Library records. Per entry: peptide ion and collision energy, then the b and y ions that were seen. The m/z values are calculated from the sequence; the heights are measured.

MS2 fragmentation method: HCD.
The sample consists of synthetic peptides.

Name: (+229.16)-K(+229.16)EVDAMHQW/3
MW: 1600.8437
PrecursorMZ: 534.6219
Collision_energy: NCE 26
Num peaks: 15
205.10 5 y1
294.22 2 b1++
333.16 19 y2
358.74 4 b2++
408.27 2 b3++
465.79 29 b4++
470.21 6 y3
501.31 29 b5++
566.83 92 b6++
635.35 100 b7++
672.29 4 y5
699.38 9 b8++
930.57 3 b4
1001.60 5 b5
1132.64 21 b6

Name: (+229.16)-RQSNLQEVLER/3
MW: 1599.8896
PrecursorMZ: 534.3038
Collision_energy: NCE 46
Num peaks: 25
175.12 100 y1
193.64 10 b1++
257.67 5 b2++
301.18 7 b3++
304.16 16 y2
358.21 36 b4++
386.27 17 b1
414.75 17 b5++
417.25 25 y3
478.78 56 b6++
514.33 2 b2
516.31 33 y4
543.30 52 b7++
592.83 5 b8++
601.36 6 b3
645.36 30 y5
715.40 21 b4
773.42 17 y6
828.49 7 b5
886.50 7 y7
956.55 5 b6
1000.54 3 y8
1085.59 8 b7
1087.57 4 y9
1215.63 2 y10

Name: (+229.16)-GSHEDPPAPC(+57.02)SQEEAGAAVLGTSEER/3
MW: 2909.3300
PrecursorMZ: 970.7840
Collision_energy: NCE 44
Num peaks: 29
175.12 21 y1
256.14 10 b3++
287.19 9 b1
304.16 16 y2
320.67 8 b4++
374.22 22 b2
378.18 57 b5++
426.71 16 b6++
433.20 2 y3
475.23 1 b7++
510.75 2 b8++
511.28 27 b3
520.24 4 y4
621.28 2 y5
640.33 20 b4
678.31 10 y6
755.35 100 b5
791.39 9 y7
852.40 8 b6
890.46 5 y8
949.46 2 b7
961.49 6 y9
1020.49 6 b8
1032.53 3 y10
1089.55 11 y11
1160.59 10 y12
1289.63 5 y13
1418.68 3 y14
1633.77 1 y16

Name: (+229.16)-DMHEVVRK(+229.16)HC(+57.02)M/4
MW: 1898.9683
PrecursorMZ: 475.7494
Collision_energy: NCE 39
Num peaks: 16
150.06 2 y1
307.15 14 b3++
310.09 6 y2
345.20 100 b1
371.67 15 b4++
421.21 4 b5++
447.15 4 y3
475.59 6 y9+++
476.24 57 b2
530.29 8 y6++
530.97 3 b9+++
579.83 30 y7++
613.30 7 b3
644.35 34 y8++
712.88 5 y9++
804.41 2 y4